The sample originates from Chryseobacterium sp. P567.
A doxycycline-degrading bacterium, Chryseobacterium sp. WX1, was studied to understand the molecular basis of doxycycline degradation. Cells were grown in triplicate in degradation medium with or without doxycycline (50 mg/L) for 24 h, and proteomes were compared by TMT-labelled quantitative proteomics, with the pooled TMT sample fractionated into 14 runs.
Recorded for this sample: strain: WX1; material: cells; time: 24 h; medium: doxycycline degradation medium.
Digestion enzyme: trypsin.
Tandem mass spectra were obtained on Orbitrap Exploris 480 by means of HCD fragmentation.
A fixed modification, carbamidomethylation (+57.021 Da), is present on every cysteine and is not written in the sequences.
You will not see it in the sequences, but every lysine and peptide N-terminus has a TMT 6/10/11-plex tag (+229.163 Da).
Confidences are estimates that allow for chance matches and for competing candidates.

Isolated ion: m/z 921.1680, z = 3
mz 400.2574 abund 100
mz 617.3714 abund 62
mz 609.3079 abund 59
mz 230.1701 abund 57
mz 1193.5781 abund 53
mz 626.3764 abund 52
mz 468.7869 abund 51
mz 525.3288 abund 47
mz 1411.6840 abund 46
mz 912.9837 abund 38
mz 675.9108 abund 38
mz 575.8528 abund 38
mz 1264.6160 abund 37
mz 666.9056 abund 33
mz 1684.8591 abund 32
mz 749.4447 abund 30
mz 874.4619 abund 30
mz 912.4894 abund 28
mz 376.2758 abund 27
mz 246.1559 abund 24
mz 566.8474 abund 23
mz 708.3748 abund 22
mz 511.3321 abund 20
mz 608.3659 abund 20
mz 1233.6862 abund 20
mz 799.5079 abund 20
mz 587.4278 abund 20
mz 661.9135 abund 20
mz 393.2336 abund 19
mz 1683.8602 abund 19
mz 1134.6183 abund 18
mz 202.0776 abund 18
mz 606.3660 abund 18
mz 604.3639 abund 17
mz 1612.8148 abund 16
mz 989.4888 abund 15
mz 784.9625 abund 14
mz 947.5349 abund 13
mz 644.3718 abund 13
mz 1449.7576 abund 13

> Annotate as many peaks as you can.
246.1559,y2 +AR
644.3718,y6
874.4619,y8 +TE
989.4888,y9 +D
1193.5781,y11 +GF
1264.6160,y12 +A
1411.6840,y13 +F
587.4278,b1 +K
799.5079,b3 +PD
400.2574,b3(2+)
468.7869,b4(2+) +H
525.3288,b5(2+) +L
575.8528,b6(2+) +T
626.3764,b7(2+) +T
675.9108,b8(2+) +V
749.4447,b9(2+) +F
784.9625,b10(2+) +A
566.8474,b6-18(2+)
617.3714,b7-18(2+)
666.9056,b8-18(2+)
230.1701,cleaved tag

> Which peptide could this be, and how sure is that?
  KPDHLTTVFAGFDTEAVVEAR (firm)